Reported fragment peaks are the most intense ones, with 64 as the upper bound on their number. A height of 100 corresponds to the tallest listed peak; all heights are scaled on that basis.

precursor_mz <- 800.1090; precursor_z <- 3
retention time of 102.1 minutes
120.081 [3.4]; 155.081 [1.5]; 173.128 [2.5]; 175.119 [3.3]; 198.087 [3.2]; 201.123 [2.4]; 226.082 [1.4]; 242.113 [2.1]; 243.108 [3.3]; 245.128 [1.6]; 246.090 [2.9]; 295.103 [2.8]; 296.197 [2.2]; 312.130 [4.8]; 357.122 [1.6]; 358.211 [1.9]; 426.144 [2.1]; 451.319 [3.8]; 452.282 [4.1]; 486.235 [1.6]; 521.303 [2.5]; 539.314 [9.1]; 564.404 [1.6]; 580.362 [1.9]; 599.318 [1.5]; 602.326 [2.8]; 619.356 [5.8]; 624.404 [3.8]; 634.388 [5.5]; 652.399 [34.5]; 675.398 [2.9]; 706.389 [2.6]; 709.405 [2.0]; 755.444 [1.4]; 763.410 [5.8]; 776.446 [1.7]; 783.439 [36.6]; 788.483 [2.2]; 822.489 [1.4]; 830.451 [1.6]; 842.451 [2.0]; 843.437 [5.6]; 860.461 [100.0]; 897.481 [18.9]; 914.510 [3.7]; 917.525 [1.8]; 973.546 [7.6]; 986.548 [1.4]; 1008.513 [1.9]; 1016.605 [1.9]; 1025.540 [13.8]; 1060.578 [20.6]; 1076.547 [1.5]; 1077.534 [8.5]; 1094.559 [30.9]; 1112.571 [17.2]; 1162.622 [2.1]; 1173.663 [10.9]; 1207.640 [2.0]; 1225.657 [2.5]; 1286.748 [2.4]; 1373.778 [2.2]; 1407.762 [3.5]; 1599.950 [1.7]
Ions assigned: 175.12: y1, 619.36: y5, 706.39: y6, 763.41: y7, 860.46: y8, 973.55: y9, 1060.58: y10, 1173.66: y11, 1286.75: y12, 1373.78: y13, 452.28: b1, 539.31: b2, 652.40: b3, 783.44: b4, 897.48: b5, 1025.54: b6, 1112.57: b7, 1225.66: b8, 358.21: y3-NH3, 602.33: y5-NH3, 842.45: y8-H2O, 843.44: y8-NH3, 521.30: b2-H2O, 634.39: b3-H2O, 1008.51: b6-NH3, 1094.56: b7-H2O, 1207.64: b8-H2O, 1407.76: b10-H2O, 624.40: a3, 755.44: a4, 155.08: internal PG, 173.13: internal SI-CO, 201.12: internal SI, 242.11: internal PGS, 243.11: internal NQ, 245.13: internal PF, 246.09: internal MN, 486.24: internal PGSPF, 599.32: internal PGSPFL, 120.08: immonium F
Peptide matches:
- [TMTpro]-FSIMNQSLLSIPGSPFLSR [0.99]
Chemical formula: C103[13C]7H177N25[15N]2O30S; Backbone bonds with an ion: 15 of 18; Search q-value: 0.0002; Precursor neutral mass: 2397.305 Da

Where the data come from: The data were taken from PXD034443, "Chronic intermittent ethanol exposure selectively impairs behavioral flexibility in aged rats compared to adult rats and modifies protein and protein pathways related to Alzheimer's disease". The sample material stems from Rattus norvegicus. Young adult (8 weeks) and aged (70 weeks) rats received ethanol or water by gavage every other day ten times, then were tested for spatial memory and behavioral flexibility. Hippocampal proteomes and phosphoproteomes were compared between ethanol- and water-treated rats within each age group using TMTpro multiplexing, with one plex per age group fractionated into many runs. Sample details: material: hippocampus; time: aged (70 weeks old at start); tmt mix: ethanol gavage and water gavage rats; fraction: 17. Protein digestion was performed with trypsin. Acquired on Q Exactive HF.